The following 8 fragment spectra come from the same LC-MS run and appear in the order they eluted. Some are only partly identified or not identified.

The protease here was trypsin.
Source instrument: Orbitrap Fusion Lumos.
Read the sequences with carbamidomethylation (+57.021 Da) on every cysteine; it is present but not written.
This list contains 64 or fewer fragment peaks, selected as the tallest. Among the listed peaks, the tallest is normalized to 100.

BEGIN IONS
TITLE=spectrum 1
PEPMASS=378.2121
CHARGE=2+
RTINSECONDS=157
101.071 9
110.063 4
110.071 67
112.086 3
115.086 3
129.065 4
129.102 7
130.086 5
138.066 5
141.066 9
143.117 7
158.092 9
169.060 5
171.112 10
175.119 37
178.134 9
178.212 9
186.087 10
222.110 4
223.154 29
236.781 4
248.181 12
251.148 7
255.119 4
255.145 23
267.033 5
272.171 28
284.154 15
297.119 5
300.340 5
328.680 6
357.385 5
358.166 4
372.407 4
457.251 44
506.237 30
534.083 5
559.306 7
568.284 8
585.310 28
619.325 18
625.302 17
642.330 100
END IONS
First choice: unknown

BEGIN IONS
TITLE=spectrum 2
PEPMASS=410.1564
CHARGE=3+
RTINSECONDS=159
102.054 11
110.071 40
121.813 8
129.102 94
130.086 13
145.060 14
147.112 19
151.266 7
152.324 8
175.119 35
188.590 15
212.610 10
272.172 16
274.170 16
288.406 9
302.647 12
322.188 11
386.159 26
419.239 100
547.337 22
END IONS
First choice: not identified

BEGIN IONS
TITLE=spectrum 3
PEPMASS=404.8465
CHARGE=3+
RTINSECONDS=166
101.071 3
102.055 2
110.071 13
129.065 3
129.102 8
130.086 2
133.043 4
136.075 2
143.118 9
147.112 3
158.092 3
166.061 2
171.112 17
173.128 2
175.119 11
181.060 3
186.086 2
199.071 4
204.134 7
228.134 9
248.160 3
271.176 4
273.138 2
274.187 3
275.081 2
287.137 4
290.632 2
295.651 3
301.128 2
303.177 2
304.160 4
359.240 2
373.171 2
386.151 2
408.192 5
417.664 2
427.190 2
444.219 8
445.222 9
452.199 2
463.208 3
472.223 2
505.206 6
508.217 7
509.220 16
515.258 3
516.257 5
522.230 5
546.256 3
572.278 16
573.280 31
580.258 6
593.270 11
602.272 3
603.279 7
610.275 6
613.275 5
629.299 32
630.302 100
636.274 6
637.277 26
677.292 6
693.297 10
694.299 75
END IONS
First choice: no confident match

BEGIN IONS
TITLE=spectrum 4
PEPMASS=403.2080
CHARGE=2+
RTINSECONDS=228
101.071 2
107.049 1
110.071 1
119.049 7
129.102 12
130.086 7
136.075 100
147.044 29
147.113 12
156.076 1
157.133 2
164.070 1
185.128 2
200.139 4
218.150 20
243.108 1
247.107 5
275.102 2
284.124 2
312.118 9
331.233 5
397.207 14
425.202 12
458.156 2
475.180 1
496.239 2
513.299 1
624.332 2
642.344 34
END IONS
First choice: unassigned

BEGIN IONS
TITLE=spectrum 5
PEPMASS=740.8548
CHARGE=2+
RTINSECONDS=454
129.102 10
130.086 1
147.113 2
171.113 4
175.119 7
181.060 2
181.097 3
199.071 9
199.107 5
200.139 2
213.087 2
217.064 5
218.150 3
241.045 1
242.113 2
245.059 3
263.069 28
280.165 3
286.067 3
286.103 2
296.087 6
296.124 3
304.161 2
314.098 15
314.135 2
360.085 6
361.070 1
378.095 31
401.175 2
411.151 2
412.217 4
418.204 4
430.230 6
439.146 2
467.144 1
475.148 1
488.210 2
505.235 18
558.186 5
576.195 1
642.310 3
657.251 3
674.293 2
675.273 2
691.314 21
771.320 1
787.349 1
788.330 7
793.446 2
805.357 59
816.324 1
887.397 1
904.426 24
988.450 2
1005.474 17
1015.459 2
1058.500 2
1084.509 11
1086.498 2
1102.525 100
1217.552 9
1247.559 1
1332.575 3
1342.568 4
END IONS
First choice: unknown

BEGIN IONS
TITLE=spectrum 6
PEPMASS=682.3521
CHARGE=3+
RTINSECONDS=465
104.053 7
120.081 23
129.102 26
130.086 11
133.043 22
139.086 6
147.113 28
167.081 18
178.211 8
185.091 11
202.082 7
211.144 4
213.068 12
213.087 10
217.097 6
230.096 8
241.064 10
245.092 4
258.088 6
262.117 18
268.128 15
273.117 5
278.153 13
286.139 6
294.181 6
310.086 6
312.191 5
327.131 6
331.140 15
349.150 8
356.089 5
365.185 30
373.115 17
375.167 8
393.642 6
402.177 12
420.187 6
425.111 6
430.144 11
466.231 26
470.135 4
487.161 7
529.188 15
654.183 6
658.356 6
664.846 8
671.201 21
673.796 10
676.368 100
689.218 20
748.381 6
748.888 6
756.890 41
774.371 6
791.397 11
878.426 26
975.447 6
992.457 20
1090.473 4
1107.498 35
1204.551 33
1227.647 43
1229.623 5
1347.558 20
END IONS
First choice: FNSAIPSTPSIRPNGTSGNK [90%]
Cleavages seen: 8 of 19
Fragment annotation:
- y1, 147.113
- y8, 774.371
- y12, 1227.647
- y13 2+, 664.846
- y15 2+, 756.890
- b2, 262.117
- b3, 349.150
- b4, 420.187
- y1-H2O, 129.102
- y1-NH3, 130.086
- y15-NH3 2+, 748.381
- b2-NH3, 245.092
- b3-H2O, 331.140
- b4-H2O, 402.177
- internal PST-H2O, 268.128
- internal NSA, 273.117
- internal PST, 286.139
- immonium F, 120.081
- y15-NH3 2+ iso1, 748.888

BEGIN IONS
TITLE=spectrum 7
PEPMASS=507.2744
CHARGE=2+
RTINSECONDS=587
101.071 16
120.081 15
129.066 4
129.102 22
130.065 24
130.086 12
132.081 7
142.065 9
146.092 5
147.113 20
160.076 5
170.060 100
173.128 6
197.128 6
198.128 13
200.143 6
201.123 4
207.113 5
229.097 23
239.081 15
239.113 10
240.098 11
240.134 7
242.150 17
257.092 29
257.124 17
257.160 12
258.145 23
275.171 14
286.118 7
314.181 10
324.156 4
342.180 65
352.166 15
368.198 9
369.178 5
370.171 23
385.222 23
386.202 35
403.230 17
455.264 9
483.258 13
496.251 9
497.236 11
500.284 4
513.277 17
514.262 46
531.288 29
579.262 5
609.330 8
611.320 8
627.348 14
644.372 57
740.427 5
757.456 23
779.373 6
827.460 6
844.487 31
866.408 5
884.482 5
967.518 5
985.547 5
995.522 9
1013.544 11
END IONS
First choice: AKADPQQQK [80%]
Fragment annotation:
- y1, 147.113
- y2, 275.171
- y3, 403.230
- y4, 531.288
- b2, 200.143
- b4, 386.202
- b5, 483.258
- b6, 611.320
- y1-H2O, 129.102
- y1-NH3, 130.086
- y2-H2O, 257.160
- y2-NH3, 258.145
- y3-H2O, 385.222
- y4-H2O, 513.277
- y4-NH3, 514.262
- b4-H2O, 368.198
- b4-NH3, 369.178
- a5, 455.264
- precursor, 1013.544
- immonium Q, 101.071

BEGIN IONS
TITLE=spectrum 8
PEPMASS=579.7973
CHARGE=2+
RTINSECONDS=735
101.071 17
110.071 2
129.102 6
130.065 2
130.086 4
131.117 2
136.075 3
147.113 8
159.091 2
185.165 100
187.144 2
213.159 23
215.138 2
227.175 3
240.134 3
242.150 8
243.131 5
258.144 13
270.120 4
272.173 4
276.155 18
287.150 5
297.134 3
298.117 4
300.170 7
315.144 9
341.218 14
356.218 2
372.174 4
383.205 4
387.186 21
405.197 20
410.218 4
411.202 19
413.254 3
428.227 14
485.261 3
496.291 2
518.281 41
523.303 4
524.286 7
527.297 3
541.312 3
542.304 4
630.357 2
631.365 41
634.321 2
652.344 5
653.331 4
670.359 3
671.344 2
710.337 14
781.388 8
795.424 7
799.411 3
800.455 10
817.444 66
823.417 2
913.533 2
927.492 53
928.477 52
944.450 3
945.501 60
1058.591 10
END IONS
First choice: ITYFALMDGK [90%]
Cleavages seen: 4 of 9
Fragment annotation:
- y1, 147.113
- y6, 634.321
- y7, 781.388
- y8, 944.450
- b2, 215.138
- y1-H2O, 129.102
- y1-NH3, 130.086
- a2, 187.144
- immonium Y, 136.075